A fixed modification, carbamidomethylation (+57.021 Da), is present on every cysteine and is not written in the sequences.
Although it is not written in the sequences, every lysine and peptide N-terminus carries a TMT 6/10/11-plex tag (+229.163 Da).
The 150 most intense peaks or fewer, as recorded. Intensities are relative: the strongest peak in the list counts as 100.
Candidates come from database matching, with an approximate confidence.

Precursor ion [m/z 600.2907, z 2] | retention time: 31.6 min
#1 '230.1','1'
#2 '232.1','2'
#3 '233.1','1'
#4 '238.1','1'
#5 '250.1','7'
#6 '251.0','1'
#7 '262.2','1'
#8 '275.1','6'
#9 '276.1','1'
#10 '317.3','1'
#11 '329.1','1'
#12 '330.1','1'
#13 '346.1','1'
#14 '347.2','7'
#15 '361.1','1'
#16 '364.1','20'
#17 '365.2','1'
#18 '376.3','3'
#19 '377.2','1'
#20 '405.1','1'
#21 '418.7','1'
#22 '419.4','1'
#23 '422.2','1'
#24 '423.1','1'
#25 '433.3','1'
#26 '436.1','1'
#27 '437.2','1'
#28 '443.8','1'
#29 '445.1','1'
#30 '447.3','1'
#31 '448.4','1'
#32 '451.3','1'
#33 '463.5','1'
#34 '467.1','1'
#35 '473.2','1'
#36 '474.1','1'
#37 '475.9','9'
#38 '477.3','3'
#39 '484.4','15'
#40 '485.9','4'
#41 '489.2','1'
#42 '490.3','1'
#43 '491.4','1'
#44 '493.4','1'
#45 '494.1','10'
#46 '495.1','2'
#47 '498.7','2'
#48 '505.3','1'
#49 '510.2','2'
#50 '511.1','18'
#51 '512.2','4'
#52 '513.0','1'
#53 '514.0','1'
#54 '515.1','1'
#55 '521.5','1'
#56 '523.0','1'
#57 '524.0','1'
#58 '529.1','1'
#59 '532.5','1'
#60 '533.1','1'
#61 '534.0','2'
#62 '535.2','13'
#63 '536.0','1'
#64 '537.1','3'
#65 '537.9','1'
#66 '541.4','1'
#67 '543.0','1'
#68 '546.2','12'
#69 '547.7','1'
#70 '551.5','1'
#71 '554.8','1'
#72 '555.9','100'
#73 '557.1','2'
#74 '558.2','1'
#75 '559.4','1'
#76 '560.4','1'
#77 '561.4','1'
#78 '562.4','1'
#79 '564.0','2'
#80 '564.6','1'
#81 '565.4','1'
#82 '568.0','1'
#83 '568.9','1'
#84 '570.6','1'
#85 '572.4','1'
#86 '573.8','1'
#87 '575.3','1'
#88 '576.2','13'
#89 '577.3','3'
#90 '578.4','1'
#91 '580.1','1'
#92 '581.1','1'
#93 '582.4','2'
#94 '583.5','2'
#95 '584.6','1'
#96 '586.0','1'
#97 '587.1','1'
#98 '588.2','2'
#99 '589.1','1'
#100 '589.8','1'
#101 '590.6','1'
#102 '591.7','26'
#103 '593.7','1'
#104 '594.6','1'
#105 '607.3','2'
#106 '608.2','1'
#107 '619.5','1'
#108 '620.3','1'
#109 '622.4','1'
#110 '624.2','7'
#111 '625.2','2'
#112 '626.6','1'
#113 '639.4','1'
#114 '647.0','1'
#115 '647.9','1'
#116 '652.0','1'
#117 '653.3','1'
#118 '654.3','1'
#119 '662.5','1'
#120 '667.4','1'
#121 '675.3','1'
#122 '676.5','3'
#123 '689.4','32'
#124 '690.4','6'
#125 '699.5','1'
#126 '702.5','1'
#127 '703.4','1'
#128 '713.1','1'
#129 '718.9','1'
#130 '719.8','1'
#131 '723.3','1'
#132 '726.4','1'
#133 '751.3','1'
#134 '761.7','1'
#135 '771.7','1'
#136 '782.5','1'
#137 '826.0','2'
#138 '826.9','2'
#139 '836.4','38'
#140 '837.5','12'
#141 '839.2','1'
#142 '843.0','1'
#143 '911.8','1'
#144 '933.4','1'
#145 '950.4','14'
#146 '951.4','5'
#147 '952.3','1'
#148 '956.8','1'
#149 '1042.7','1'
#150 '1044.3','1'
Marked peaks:
250.1  y2
347.2  y3-NH3
364.1  y3
365.2  y3 iso1
477.3  b2
494.1  y4-NH3
495.1  y4-NH3 iso1
511.1  y4
512.2  y4 iso1
576.2  b3
577.3  b3 iso1
607.3  y5-NH3
608.2  y5-NH3 iso1
624.2  y5
625.2  y5 iso1
689.4  b4
690.4  b4 iso1
836.4  b5
837.5  b5 iso1
950.4  b6
951.4  b6 iso1
Candidates, best first:
1. SCVLFNCA | 99%
Modifications: only the fixed ones | Formula: C48[13C]4H83N12[15N]O15S2 | Calculated monoisotopic mass: 1198.5678 Da | Mass error: -0.8 ppm | Cleavages seen: 5 of 7 | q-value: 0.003 | Protein: Programmed cell death 6-interacting protein (PDCD6IP, Q8WUM4) | Residues: 121-128 | Protein's organism: Homo sapiens | Measured neutral mass: 1198.567 Da

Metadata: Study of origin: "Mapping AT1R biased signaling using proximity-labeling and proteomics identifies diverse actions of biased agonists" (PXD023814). The sample derives from Homo sapiens. Experimental condition: material: cells (streptavidin-enriched proximity-labeled proteins); genotype: doxycycline-inducible AT1R-APEX overexpression; extract: biotin-streptavidin enrichment; method: TMT multiplexed labeling, Orbitrap. Proteins were digested with trypsin. The method of fragmentation was CID. The fragment scans are low resolution (about ±0.5 m/z).